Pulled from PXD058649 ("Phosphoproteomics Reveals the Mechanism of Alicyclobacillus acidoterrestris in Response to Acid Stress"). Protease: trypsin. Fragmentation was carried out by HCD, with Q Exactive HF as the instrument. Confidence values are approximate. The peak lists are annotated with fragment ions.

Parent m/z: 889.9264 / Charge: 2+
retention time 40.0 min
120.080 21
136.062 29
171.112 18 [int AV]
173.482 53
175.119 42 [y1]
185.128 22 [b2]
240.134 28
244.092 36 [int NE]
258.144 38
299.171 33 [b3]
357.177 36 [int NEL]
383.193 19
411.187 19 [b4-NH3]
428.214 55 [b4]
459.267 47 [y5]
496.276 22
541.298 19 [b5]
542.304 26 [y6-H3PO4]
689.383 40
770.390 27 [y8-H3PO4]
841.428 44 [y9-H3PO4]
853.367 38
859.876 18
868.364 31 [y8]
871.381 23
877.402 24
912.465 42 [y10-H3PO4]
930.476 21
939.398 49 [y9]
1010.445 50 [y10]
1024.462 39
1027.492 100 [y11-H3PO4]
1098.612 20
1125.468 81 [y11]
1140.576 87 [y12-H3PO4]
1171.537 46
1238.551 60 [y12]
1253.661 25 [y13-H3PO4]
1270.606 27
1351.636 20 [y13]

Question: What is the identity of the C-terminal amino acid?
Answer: Arginine [R].

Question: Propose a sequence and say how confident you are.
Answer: LANELLDAANNT[Phospho]GGAVR
ID confidence: confident
Other possibilities: n/a

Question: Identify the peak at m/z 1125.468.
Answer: That peak, m/z 1125.468, is y11: the last 11 residues (DAANNTGGAVR), charge 1+.

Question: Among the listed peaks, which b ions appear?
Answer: b2, b3, b4 and b5.